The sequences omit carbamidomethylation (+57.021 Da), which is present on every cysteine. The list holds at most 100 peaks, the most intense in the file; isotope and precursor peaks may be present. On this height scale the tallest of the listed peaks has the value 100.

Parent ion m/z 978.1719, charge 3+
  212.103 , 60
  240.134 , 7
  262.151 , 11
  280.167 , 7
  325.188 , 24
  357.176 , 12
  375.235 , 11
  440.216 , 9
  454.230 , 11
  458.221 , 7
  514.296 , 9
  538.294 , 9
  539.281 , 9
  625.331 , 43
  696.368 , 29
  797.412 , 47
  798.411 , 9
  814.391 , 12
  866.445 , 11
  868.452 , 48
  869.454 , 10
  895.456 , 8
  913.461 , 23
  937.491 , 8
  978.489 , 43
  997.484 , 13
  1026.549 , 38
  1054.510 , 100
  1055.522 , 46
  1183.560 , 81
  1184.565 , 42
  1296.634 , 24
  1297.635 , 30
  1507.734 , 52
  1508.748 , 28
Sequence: LADGTVQEVILATNPNLEGEATASYLSR, 0.99
PTMs: none
Chemical formula: C126H206N34O46
Monoisotopic mass: 2931.4825 Da
Bonds covered: 17 of 27
Protein: Recombination mediator RecR (recR, A0ACD4B3I4)
Location: 130-157
Order taken from the database: L1-G4, V6-E8, L11-N14, P15-N16, S27-R28
Matched peaks:
mz,ion
262.151,y2 +SR
375.235,y3 +L
538.294,y4 +Y
625.331,y5 +S
696.368,y6 +A
797.412,y7 +T
868.452,y8 +A
997.484,y9 +E
1054.510,y10 +G
1183.560,y11 +E
1296.634,y12 +L
1507.734,y14 +PN
357.176,b4
458.221,b5 +T
814.391,b8 +VQE
913.461,b9 +V
1026.549,b10 +I
440.216,b5-H2O
539.281,b6-H2O
895.456,b9-H2O
212.103,internal NP
325.188,internal PNL
454.230,internal PNLE
798.411,y7 isotope
869.454,y8 isotope
1055.522,y10 isotope
1184.565,y11 isotope
1297.635,y12 isotope
1508.748,y14 isotope

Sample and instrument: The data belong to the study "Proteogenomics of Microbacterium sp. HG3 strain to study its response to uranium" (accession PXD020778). Taxon: Microbacterium sp. The sample: strain: HG3. The proteins were cleaved with trypsin. The data come from Q Exactive HF.